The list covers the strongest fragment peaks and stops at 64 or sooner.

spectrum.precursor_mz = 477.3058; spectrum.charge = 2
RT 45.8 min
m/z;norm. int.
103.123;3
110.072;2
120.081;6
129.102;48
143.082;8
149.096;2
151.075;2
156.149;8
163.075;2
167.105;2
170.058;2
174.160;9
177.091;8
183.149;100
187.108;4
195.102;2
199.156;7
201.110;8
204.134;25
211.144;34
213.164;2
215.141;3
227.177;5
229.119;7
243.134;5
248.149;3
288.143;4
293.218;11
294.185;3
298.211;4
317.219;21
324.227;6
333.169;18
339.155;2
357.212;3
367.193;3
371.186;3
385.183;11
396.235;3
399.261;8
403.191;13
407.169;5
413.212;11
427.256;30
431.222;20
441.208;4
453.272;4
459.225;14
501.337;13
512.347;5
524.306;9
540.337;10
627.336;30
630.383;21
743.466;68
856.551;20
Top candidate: PIIEALIGK
Confidence: 0.90
Modified residues: none
Elemental formula: C45H80N10O12
Calculated mass: 952.5957 Da
Bond coverage: 7 of 8
Stretches of unproven order: G8-K9
Interpreted peaks: 204.134 = y2 +GK, 317.219 = y3 +I, 501.337 = y5 +AL, 630.383 = y6 +E, 743.466 = y7 +I, 856.551 = y8 +I, 211.144 = b2 +PI, 324.227 = b3 +I, 453.272 = b4 +E, 524.306 = b5 +A, 129.102 = y1-H2O, 187.108 = y2-NH3, 183.149 = a2, 215.141 = int. IE-CO, 227.177 = int. II, 243.134 = int. IE, 298.211 = int. ALI, 427.256 = int. IIEA

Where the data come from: Proteolysis: trypsin.